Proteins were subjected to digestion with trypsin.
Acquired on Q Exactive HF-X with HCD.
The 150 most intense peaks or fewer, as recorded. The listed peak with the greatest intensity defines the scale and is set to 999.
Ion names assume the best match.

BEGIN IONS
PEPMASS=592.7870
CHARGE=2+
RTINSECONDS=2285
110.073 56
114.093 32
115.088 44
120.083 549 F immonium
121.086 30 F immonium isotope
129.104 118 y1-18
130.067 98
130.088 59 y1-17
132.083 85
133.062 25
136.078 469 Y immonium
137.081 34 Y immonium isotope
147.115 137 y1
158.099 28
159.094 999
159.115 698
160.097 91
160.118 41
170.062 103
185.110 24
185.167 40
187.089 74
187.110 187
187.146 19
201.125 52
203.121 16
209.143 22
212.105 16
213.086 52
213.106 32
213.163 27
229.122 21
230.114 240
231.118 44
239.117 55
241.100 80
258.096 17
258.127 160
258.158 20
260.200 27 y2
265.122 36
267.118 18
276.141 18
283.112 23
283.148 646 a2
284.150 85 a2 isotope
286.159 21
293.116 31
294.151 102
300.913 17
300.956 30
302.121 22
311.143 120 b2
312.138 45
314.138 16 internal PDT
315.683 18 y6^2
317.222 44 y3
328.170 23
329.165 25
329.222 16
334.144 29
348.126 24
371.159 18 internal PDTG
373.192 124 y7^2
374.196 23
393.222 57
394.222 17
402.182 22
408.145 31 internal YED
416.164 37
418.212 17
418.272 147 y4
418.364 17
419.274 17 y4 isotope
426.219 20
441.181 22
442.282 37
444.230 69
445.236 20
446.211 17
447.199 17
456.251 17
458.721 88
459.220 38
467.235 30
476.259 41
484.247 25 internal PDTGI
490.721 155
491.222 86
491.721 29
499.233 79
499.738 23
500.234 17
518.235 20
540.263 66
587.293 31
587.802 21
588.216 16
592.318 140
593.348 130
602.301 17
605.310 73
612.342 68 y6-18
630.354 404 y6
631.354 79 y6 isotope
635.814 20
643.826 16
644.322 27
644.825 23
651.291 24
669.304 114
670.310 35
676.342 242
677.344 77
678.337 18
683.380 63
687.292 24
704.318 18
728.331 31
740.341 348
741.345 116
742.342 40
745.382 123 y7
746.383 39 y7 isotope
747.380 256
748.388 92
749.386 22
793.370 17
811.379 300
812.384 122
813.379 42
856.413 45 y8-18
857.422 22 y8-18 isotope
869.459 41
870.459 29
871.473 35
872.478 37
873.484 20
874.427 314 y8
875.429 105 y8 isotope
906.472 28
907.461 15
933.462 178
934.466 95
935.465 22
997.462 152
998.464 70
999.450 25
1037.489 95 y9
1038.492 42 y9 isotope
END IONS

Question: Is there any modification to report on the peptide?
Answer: None to report.

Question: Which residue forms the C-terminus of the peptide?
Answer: K = lysine.

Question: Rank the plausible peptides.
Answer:
  FYEDPDTGIK	confident, 99%

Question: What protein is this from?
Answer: FAD:protein FMN transferase (RAK27_12655, A0AAW9K188, Carnobacterium maltaromaticum), residues 268 to 277.

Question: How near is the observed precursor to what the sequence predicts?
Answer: Calculated m/z 592.7771 implies an error of +16.6 ppm.